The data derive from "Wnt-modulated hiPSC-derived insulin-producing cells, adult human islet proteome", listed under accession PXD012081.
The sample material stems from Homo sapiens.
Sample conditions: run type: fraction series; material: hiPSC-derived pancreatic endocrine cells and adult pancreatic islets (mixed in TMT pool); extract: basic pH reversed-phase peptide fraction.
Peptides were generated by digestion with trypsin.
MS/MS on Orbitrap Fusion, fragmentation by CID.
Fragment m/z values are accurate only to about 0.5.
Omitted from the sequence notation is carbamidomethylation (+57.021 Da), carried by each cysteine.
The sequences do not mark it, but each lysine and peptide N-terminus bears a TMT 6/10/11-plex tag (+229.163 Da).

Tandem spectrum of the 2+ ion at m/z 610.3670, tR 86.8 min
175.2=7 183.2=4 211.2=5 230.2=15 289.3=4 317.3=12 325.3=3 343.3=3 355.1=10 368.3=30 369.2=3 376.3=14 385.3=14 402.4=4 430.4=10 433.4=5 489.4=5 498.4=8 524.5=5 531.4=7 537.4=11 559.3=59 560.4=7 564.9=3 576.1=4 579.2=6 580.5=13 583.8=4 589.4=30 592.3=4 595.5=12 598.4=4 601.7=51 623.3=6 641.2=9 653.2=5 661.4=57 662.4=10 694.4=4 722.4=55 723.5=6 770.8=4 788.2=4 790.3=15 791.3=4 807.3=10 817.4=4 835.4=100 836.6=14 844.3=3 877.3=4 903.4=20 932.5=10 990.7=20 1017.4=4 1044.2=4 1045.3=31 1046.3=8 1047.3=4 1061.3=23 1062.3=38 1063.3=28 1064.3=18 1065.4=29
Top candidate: SLEYLPLR (prob. 99%)
Calculated monoisotopic mass: 1218.7175 Da
Error: +1.6 ppm
Bond coverage: 7 of 7
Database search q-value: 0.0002
Protein match: Dephospho-CoA kinase domain-containing protein (DCAKD, Q8WVC6)
Residues: 199-206
Protein's organism: Homo sapiens
Measured neutral mass: 1218.719 Da
Stretches of unproven order: none
Assignments:
175.2=7[y1] 183.2=4[?] 211.2=5[?] 230.2=15[?] 289.3=4[a1] 317.3=12[b1] 325.3=3[?] 343.3=3[?] 355.1=10[?] 368.3=30[?] 369.2=3[?] 376.3=14[?] 385.3=14[y3] 402.4=4[a2] 430.4=10[b2] 433.4=5[?] 489.4=5[?] 498.4=8[y4] 524.5=5[?] 531.4=7[a3] 537.4=11[?] 559.3=59[b3] 560.4=7[b3+i] 564.9=3[?] 576.1=4[?] 579.2=6[?] 580.5=13[?] 583.8=4[?] 589.4=30[?] 592.3=4[?] 595.5=12[?] 598.4=4[?] 601.7=51[precursor-18(2+)] 623.3=6[?] 641.2=9[?] 653.2=5[?] 661.4=57[y5] 662.4=10[y5+i] 694.4=4[a4] 722.4=55[b4] 723.5=6[b4+i] 770.8=4[?] 788.2=4[?] 790.3=15[y6] 791.3=4[y6+i] 807.3=10[?] 817.4=4[b5-18] 835.4=100[b5] 836.6=14[b5+i] 844.3=3[?] 877.3=4[?] 903.4=20[y7] 932.5=10[b6] 990.7=20[?] 1017.4=4[?] 1044.2=4[?] 1045.3=31[?] 1046.3=8[?] 1047.3=4[?] 1061.3=23[?] 1062.3=38[?] 1063.3=28[?] 1064.3=18[?] 1065.4=29[?]